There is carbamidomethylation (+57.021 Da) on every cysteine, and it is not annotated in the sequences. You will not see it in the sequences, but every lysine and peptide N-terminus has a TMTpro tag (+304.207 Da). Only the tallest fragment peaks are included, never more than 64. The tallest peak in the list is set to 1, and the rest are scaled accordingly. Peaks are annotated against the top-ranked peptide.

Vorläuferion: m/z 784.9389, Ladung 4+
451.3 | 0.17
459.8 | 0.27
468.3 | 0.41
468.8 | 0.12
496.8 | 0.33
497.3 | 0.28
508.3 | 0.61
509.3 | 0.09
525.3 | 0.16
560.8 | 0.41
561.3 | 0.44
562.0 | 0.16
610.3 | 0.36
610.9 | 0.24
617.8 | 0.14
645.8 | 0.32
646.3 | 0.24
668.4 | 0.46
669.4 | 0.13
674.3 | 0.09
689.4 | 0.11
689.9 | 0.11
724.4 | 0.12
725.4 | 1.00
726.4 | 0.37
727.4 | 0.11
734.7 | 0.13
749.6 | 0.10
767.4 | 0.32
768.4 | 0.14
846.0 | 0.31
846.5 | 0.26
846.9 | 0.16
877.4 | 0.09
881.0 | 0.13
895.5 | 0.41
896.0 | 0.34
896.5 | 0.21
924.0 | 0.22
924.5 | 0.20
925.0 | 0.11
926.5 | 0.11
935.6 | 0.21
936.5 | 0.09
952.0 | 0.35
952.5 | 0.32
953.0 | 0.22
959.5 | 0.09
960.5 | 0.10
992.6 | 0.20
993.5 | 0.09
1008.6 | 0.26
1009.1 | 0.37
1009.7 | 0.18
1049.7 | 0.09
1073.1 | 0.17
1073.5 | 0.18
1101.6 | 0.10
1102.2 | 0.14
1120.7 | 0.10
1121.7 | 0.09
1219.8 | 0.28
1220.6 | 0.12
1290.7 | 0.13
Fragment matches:
451.3,y1
468.3,y6^2+
496.8,y7^2+
508.3,y2
509.3,y2 13C
668.4,y3
669.4,y3 13C
725.4,y4
726.4,y4 13C
846.0,b14^2+
881.0,y14^2+
895.5,b15^2+
924.0,y15^2+
935.6,y6
936.5,y6 13C
952.0,b16^2+
959.5,y16^2+
992.6,y7
993.5,y7 13C
1008.6,b17^2+
1049.7,b7
1073.1,b18^2+
1120.7,b8
1219.8,b9
1220.6,b9 13C
1290.7,b10
Possible sequences:
  SLQTLAMAVASQNAVLLEGPIGCGK [secure]
Molecular formula: C124[13C]14H236N32[15N]4O41S2; Calculated monoisotopic mass: 3135.7281 Da; Explained intensity: 47%; From protein: Midasin (MDN1, Q9NU22); Protein's organism: Homo sapiens

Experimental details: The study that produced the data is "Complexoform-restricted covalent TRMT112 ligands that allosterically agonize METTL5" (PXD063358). Species of origin: Homo sapiens. Recorded for this sample: strain: Ramos; material: cells; extract: streptavidin enrichment of probe-labelled proteins (protein-directed ABPP); method: TMT multiplex, MS3, Orbitrap; multiplexed conditions: DMSO or competitors FWG-1A, FWG-1B, FWG-2A, FWG-2B (50 µM, 3 h) followed by alkyne probes FWG-3A, FWG-3B, FWG-4A, FWG-4B (10 µM, 1 h); fraction: 01. Proteolytic enzyme: trypsin. Dissociation method: CID. MS2 resolution: low (0.5 m/z tolerance).